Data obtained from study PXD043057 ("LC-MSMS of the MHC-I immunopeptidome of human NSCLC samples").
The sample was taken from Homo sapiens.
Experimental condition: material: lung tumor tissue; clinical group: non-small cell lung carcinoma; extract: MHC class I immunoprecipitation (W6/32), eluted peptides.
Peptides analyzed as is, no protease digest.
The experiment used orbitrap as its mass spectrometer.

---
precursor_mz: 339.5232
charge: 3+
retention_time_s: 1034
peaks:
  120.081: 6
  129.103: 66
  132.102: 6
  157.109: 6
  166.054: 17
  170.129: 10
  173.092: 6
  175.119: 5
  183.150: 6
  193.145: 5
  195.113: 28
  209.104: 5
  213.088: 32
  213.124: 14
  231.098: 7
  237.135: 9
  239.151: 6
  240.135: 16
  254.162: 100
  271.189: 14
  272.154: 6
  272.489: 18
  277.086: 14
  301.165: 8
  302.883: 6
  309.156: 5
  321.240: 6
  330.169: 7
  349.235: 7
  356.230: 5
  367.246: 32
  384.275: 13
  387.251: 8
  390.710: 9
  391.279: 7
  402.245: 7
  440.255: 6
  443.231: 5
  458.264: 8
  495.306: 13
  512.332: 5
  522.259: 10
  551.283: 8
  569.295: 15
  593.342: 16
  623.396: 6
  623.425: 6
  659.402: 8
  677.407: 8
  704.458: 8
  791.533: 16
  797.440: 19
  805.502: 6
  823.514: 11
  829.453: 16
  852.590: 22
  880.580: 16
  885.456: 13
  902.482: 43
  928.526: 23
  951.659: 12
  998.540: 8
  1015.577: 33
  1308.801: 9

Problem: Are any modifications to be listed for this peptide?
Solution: The answer is yes: oxidation on M8.

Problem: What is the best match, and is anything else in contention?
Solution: RPIQKVEM[+15.9949]
Posterior probability: 99%

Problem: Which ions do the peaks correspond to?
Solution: 166.054 y1 | 175.119 b3-H2O(2+) | 231.098 y2-CH4SO | 237.135 b2-NH3 | 239.151 b4-H2O(2+) | 254.162 b2 | 277.086 y2-H2O | 330.169 y3-CH4SO | 349.235 b3-H2O | 356.230 internal-QKV | 367.246 b3 | 458.264 y4-CH4SO | 495.306 b4 | 522.259 y4 | 623.396 b5 | 704.458 b6-H2O